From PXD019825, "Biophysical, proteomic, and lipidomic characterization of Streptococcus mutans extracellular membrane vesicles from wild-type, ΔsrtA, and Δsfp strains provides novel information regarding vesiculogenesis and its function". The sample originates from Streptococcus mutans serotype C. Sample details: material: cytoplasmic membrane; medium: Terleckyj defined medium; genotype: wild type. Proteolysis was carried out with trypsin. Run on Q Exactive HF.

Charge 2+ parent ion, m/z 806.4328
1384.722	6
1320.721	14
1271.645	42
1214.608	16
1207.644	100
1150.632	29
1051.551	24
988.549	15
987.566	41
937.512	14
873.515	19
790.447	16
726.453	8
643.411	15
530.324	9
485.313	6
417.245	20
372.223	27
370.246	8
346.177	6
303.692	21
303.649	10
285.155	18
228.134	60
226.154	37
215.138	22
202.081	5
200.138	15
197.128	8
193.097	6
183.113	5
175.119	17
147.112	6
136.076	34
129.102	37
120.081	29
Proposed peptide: GGILGYNFM[+15.9949]LLLER - 99%
Modified residues: oxidation on M9 | Calculated mass: 1610.8490 Da | Precursor mass error: +1.2 ppm | Measured neutral mass: 1610.851 Da
Marked peaks:
1384.722	6 <y11+>
1320.721	14 <y11-CH4SO+>
1271.645	42 <y10+>
1214.608	16 <y9+>
1207.644	100 <y10-CH4SO+>
1150.632	29 <?>
1051.551	24 <y8+>
988.549	15 <?>
987.566	41 <?>
937.512	14 <y7+>
873.515	19 <y7-CH4SO+>
790.447	16 <y6+>
726.453	8 <y6-CH4SO+>
643.411	15 <y5+>
530.324	9 <y4+>
485.313	6 <?>
417.245	20 <y3+>
372.223	27 <?>
370.246	8 <?>
346.177	6 <?>
303.692	21 <?>
303.649	10 <?>
285.155	18 <?>
228.134	60 <b3+>
226.154	37 <?>
215.138	22 <?>
202.081	5 <?>
200.138	15 <a3+>
197.128	8 <?>
193.097	6 <?>
183.113	5 <?>
175.119	17 <y1+>
147.112	6 <?>
136.076	34 <imm(Y)>
129.102	37 <?>
120.081	29 <imm(F)>